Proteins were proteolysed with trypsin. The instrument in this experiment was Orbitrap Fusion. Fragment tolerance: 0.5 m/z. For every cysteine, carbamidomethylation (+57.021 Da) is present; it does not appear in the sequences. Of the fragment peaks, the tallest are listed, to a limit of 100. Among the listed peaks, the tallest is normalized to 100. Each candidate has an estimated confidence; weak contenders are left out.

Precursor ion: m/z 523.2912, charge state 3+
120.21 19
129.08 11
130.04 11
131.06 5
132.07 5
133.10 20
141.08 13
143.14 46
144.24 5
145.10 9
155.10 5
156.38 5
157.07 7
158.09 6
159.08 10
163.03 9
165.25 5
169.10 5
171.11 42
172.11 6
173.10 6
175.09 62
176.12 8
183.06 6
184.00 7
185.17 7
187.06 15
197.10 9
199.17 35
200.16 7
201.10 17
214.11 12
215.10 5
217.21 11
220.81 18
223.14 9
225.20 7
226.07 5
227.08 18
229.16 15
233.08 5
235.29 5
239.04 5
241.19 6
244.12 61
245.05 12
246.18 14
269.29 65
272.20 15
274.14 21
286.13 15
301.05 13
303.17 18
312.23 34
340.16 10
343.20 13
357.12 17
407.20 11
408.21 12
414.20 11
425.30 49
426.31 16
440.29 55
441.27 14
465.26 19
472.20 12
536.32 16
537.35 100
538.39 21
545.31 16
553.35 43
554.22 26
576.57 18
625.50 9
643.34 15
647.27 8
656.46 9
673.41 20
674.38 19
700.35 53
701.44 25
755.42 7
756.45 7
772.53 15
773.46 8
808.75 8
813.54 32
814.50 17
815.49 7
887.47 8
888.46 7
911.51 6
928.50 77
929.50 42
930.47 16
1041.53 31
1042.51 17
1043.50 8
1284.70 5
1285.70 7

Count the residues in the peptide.
It has 13 residues.

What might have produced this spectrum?
LGLDQIDLFQLHR (very strong, 99%)

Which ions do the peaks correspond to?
[(175.09, "y1"), (312.23, "y2"), (425.30, "y3"), (553.35, "y4"), (700.35, "y5"), (813.54, "y6"), (928.50, "y7"), (1041.53, "y8"), (1284.70, "y10"), (171.11, "b2"), (755.42, "b7"), (408.21, "y3-17"), (536.32, "y4-17"), (911.51, "y7-17"), (143.14, "a2"), (407.20, "y6^2+ or y3-18"), (120.21, "immonium F"), (426.31, "y3 13C"), (701.44, "y5 13C"), (814.50, "y6 13C"), (929.50, "y7 13C"), (1042.51, "y8 13C")]

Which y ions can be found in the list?
y1, y2, y3, y4, y5, y6, y7, y8 and y10.

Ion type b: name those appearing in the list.
b2 and b7.

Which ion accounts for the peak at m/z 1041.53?
The annotation at m/z 1041.53 is y8, which stands for the last 8 residues (IDLFQLHR), charge 1+.